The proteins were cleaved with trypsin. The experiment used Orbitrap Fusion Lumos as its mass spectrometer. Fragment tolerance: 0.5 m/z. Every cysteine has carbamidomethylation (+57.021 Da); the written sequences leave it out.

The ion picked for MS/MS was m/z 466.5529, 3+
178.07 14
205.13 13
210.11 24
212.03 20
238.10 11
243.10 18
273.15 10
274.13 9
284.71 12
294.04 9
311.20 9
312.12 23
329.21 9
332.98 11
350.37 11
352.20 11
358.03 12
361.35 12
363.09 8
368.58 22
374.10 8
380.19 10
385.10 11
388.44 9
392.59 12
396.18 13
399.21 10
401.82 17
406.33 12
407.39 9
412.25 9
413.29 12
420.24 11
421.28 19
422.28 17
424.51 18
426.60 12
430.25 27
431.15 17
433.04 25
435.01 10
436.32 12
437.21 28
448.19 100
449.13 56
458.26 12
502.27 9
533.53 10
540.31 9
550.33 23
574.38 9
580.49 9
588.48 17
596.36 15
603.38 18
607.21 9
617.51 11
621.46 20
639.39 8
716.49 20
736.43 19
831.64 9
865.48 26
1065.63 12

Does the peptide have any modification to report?
No.

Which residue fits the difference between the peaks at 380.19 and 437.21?
Delta = 57.02; match: glycine (G) (residue mass 57.02).

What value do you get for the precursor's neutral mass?
First m/z − 1.00728, then × 3: 1396.637 Da.

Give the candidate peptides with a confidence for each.
#1 FGQSLEDALGHSH (very high)

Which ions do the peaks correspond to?
437.21 y4
865.48 y8
550.33 y5
736.43 y7
243.10 y2
205.13 b2
1065.63 y10
420.24 b4
380.19 y3
533.53 y10²⁺
311.20 y6²⁺

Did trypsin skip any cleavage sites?
None were missed.

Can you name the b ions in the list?
b2 and b4.

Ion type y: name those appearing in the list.
y2, y3, y4, y5, y6, y7, y8 and y10.

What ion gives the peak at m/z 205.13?
m/z 205.13 corresponds to b2, i.e. the first 2 residues (FG), charge 1+.